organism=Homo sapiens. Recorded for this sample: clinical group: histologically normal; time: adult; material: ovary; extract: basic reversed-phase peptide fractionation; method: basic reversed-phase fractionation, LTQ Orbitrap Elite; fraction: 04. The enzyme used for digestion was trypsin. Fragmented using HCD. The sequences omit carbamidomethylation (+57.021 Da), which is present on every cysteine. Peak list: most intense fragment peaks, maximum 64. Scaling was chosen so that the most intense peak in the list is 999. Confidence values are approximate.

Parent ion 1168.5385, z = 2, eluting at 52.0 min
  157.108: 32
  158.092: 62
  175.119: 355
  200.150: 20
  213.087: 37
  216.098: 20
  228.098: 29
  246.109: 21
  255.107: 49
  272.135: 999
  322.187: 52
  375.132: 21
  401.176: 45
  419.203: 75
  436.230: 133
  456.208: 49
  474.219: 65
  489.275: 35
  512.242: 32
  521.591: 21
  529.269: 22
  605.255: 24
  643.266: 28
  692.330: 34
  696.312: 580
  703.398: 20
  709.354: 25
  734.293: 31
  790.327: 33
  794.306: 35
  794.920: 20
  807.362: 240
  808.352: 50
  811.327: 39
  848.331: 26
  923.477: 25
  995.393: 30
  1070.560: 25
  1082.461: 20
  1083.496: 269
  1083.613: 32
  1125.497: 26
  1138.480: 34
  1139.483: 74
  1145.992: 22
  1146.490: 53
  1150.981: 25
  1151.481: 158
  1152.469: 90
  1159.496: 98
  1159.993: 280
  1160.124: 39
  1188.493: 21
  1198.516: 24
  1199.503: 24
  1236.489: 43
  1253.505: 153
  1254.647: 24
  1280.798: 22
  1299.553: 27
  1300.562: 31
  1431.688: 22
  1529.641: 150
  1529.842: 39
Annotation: 175.119 [y1 +R], 489.275 [y4 +SQV], 703.398 [y6 +TI], 923.477 [y8 +GY], 272.135 [b2 +RN(deam)], 401.176 [b3 +E], 529.269 [b4 +K], 692.330 [b5 +Y], 807.362 [b6 +D], 157.108 [y1-H2O], 158.092 [y1-NH3], 255.107 [b2-NH3], 512.242 [b4-NH3], 790.327 [b6-NH3], 1236.489 [b10-NH3], 1159.993 [p-NH3++]
Putative peptide: RN(deam)EKYDMVTDCGYTISQVR
Match probability: 0.99
Modified residues: deamidation on N2; Chemical formula: C97H154N28O35S2; Calculated mass: 2335.0573 Da; Protein: Olfactomedin-like protein 3 (OLFML3, Q9NRN5); Organism: Homo sapiens; Precursor neutral mass: 2335.062 Da